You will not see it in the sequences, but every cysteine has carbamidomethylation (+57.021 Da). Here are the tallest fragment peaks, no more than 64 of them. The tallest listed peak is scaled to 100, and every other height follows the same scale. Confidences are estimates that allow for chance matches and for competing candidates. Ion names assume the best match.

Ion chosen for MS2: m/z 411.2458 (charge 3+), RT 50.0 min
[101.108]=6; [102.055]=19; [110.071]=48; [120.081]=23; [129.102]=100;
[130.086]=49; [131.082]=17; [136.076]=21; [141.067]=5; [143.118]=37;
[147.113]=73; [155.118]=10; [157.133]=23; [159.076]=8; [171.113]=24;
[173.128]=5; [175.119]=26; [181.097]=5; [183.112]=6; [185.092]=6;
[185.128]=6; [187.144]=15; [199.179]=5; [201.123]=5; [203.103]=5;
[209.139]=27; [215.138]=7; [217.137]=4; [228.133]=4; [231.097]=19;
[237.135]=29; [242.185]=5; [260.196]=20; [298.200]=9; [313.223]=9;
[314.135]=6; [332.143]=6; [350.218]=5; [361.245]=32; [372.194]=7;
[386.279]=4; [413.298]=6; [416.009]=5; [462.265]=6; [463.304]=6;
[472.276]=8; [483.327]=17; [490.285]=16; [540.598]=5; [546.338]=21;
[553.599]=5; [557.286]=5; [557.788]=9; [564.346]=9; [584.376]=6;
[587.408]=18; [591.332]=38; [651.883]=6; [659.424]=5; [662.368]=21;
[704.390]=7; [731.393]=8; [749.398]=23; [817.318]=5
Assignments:
y1	147.113
y2	260.196
y3	361.245
y4	490.285
y5	591.332
y6	662.368
y7	749.398
b2	242.185
b3	313.223
b5	483.327
y1-H2O	129.102
y1-NH3	130.086
y4-H2O	472.276
y4-NH3^2	237.135
y7-H2O	731.393
a1	101.108
internal TET-H2O	314.135
internal TET	332.143
Imm-E	102.055
Best hit: KLAVASATETLK
Probability correct: 99%
Modified residues: none
Theoretical neutral mass: 1230.7184 Da
Precursor mass error: -2.3 ppm
Intensity explained: 49%
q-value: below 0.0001
Source protein: DnaJ heat shock protein family (Hsp40) member C13 (Dnajc13, D4AFX7)
Taxon: Mus musculus
Precursor neutral mass: 1230.716 Da
Stretches of unproven order: K1-L2, V4-A5

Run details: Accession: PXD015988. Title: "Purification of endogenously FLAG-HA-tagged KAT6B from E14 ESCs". Source species: Mus musculus. The sample: strain: E14 embryonic stem cells; material: nuclear extract; genotype: endogenous N-terminal FLAG-HA-tagged Kat6b; treatment: FLAG affinity purification, bait KAT6B; extract: anti-FLAG pull-down eluate, in-gel trypsin digest. Digestion protease: trypsin. Peptides were fragmented with HCD and the spectra were recorded on Orbitrap Fusion Lumos.